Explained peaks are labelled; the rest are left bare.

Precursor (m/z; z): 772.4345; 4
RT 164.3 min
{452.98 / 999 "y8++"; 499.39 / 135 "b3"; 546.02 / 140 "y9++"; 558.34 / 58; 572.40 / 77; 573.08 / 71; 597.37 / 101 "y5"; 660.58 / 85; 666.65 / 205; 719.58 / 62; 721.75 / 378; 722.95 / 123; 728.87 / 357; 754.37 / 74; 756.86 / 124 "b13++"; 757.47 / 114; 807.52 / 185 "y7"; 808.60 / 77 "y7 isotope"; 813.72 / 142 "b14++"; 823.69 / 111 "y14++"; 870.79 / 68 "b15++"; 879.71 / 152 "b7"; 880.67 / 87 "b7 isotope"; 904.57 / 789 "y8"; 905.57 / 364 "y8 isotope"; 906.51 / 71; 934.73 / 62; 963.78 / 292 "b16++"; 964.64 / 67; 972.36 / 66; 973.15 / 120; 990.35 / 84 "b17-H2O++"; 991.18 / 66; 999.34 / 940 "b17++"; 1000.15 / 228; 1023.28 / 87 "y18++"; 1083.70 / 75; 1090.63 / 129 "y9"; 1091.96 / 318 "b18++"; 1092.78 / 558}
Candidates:
1. [+229.1629]-AVVPLGLYTGQLALNWAWPPIFFGAR (90%)
PTMs: a TMT 6/10/11-plex tag on the N-terminus; Chemical formula: C149[13C]4H225N34[15N]O33; Calculated mass: 3085.7109 Da; Error: -0.6 ppm; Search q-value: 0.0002; From protein: Translocator protein (TSPO, P30536); Protein's organism: Homo sapiens; Order not shown by the fragments: A1-V3, P4-L7, T9-L12, P20-I21, F22-R26

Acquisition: The sample originates from Homo sapiens. The protease here was trypsin. MS instrument: Orbitrap Fusion Lumos | fragmentation: CID. The fragment scans are low resolution (about ±0.5 m/z).